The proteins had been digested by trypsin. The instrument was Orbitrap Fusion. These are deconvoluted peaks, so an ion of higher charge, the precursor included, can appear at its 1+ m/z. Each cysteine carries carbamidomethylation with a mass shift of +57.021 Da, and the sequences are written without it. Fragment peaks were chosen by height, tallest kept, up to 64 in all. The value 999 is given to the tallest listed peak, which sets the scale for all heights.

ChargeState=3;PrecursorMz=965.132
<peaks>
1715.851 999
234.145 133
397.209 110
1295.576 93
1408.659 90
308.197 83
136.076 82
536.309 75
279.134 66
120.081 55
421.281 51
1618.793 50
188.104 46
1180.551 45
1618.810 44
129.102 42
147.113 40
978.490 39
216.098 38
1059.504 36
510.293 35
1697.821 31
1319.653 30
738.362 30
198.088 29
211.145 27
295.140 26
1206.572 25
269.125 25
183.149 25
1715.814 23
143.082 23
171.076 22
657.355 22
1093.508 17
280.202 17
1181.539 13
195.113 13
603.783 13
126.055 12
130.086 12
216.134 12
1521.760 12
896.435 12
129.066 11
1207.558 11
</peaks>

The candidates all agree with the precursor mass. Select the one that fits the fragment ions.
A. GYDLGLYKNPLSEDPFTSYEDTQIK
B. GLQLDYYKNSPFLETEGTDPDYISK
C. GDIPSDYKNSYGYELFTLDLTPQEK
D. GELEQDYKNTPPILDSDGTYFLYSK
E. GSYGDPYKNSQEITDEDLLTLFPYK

D, i.e. GELEQDYKNTPPILDSDGTYFLYSK.

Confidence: very high, 99%
Peak labels:
m/z 120.08: immonium F
m/z 129.10: y1-H2O
m/z 130.09: y1-NH3
m/z 136.08: immonium Y
m/z 147.11: y1
m/z 183.15: PI-CO internal
m/z 188.10: NT-CO internal
m/z 195.11: PP internal
m/z 198.09: NT-H2O internal
m/z 211.15: PI internal
m/z 216.10: NT internal
m/z 216.13: y2-H2O
m/z 234.15: y2
m/z 308.20: PPI internal
m/z 397.21: y3
m/z 421.28: PPIL internal
m/z 510.29: y4
m/z 536.31: PPILD internal
m/z 657.36: y5
m/z 978.49: y8
m/z 1093.51: y9
m/z 1180.55: y10
m/z 1295.58: y11
m/z 1408.66: y12
m/z 1521.76: y13
m/z 1618.79: y14
m/z 1715.85: y15